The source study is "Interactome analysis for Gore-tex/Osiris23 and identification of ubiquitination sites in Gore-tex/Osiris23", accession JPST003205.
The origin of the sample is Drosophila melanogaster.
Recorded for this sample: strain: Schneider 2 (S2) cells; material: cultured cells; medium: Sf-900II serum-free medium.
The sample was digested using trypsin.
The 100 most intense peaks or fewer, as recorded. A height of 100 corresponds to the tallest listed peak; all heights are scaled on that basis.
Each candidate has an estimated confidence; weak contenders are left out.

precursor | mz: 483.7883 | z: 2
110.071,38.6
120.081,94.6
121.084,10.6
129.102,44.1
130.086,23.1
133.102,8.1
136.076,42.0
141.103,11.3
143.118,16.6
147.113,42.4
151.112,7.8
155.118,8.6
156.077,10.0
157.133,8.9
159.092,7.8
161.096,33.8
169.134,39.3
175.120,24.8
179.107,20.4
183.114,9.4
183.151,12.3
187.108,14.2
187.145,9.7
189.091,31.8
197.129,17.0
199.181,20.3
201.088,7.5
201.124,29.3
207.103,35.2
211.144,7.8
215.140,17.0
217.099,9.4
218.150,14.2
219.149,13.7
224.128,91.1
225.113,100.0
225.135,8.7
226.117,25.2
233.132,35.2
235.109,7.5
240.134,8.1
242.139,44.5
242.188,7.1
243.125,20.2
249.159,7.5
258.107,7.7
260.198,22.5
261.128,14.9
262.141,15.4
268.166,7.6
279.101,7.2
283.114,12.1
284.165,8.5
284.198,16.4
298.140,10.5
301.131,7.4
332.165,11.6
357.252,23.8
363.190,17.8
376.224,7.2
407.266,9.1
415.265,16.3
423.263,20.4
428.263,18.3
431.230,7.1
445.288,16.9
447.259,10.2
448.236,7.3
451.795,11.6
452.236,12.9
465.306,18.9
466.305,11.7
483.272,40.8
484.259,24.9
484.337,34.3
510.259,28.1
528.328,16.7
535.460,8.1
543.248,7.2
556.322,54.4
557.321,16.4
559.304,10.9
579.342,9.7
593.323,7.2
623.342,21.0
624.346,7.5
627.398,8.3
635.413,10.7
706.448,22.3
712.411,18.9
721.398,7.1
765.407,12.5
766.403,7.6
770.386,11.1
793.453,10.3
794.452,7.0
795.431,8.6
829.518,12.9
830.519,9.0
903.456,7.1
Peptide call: M(ox)LAVIYLK (90%)
Modified residues: oxidation on M1; Chemical formula: C46H79N9O11S; Theoretical neutral mass: 965.5620 Da; Precursor mass error: +0.1 ppm; Intensity explained: 17%; Bonds covered: 6 of 7; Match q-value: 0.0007; Precursor neutral mass: 965.562 Da; Order taken from the database: M1-L2
Peak identities:
y1-H2O: 129.102
y1: 147.113
Y immonium: 136.076
a2: 233.132
y1-NH3: 130.086
y2: 260.198
y6: 706.448
y3: 423.263
b2-CH4SO: 197.129
b2: 261.128
b3: 332.165
y5: 635.413
b3-CH4SO: 268.166
b4: 431.230
y2-H2O: 242.188